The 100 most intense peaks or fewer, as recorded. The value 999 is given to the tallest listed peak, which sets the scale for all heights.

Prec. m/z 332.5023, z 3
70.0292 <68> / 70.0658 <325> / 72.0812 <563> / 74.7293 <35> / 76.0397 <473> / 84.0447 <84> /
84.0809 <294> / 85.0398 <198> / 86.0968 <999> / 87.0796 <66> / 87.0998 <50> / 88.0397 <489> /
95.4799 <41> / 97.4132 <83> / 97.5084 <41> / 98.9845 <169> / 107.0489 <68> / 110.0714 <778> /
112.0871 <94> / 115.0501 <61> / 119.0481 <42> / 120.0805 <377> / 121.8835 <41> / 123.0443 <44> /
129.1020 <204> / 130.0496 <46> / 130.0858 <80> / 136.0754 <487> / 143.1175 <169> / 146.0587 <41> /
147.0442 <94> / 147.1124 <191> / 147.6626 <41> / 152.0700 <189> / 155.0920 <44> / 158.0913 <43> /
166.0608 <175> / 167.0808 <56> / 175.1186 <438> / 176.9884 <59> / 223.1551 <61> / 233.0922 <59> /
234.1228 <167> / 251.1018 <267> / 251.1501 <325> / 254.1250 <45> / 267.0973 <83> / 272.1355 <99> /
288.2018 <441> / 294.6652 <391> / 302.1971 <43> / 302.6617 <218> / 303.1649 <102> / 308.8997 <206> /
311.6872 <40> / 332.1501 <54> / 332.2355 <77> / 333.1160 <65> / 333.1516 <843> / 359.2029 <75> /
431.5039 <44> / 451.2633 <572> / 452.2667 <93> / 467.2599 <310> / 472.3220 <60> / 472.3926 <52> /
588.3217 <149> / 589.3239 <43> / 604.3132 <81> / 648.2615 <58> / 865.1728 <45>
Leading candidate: unknown

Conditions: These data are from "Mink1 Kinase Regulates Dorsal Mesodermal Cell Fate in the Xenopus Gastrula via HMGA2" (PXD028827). Sample source (organism): Xenopus tropicalis. Recorded for this sample: material: whole embryo lysate, soluble fraction; genotype: mink1 crispant; treatment: Cas9 with mink1 sgRNA injection; time: stage 10. Instrument used: LTQ Orbitrap Elite.